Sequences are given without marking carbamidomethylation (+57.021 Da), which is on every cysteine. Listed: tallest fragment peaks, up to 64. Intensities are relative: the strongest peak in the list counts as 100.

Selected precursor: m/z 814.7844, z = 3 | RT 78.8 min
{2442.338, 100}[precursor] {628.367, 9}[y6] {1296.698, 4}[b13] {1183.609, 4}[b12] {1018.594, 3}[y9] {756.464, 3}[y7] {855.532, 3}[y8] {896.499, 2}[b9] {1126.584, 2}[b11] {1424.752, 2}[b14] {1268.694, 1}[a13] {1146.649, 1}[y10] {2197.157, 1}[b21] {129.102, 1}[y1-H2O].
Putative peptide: GLNAGDRVITEGLQYVKPGVEVK, probability 90%
Modified residues: none | Molecular formula: C108H180N30O34 | Calculated mass: 2441.3278 Da | Precursor mass error: +1.5 ppm | Share of listed intensity explained: 100% | Bond coverage: 9 of 22 | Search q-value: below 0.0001 | Order not fixed by the main ion series: G1-I9, T10-E11, P18-E21, V22-K23

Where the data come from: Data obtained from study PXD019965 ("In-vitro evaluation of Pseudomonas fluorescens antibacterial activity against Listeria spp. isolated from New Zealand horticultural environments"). Organism: Pseudomonas fluorescens. Pseudomonas fluorescens isolates from an apple packhouse that inhibit Listeria on solid media were profiled by whole-cell lysate proteomics to compare secretion system proteins, especially the type VI secretion system, among strains. Four strains were analysed. Sample conditions: material: cells; medium: BHI broth; time: 24 h growth; extract: whole-cell lysate, tryptic digest. Digestion enzyme: trypsin. Which instrument? TripleTOF 6600.